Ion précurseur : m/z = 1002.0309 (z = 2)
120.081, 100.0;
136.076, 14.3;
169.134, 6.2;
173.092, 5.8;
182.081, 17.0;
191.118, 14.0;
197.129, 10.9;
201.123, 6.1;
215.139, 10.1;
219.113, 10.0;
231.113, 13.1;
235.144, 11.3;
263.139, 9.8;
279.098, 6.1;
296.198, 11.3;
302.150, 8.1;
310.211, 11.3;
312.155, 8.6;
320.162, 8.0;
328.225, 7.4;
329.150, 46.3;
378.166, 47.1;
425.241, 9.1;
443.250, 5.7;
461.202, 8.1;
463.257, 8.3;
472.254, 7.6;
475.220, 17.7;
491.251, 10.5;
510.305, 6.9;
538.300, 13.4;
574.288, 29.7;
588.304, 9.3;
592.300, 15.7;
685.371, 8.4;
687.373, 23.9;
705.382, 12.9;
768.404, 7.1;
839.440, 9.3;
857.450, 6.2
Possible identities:
1) VYDITIIGGGPVGLFTAFY 0.90
Modified residues: none; Monoisotopic mass: 2002.0452 Da; Explained intensity: 76%; Bonds covered: 7 of 18; Protein: Ferredoxin--NADP reductase 2 (yumC, O05268); Location: 7-25; Organism: Bacillus subtilis; Termini: one end was not made by the enzyme; Order not shown by the fragments: V1-Y2, I7-A17
What each peak is: imm(F) at 120.08, b3 at 378.17, y2 at 329.15, b5-H2O at 574.29, b6-H2O at 687.37, y1 at 182.08, b5 at 592.30, imm(Y) at 136.08, AF-CO internal at 191.12, b6 at 705.38, a2 at 235.14, ITI-H2O internal at 310.21, PV internal at 197.13, b4 at 491.25, IT internal at 215.14, AF internal at 219.11, b2 at 263.14, a4 at 463.26, FTA-H2O internal at 302.15, FTA internal at 320.16, ITI internal at 328.23, PV-CO internal at 169.13, YD internal at 279.10, TA internal at 173.09, DITI internal at 443.25

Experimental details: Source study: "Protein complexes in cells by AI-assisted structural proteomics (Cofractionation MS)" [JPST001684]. The sample was sourced from Bacillus subtilis subsp. subtilis str. 168. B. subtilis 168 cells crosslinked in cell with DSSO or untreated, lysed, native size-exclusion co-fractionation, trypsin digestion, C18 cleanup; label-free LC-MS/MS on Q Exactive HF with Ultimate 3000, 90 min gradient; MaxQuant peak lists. Experimental condition: strain: 168. The digest was prepared with trypsin.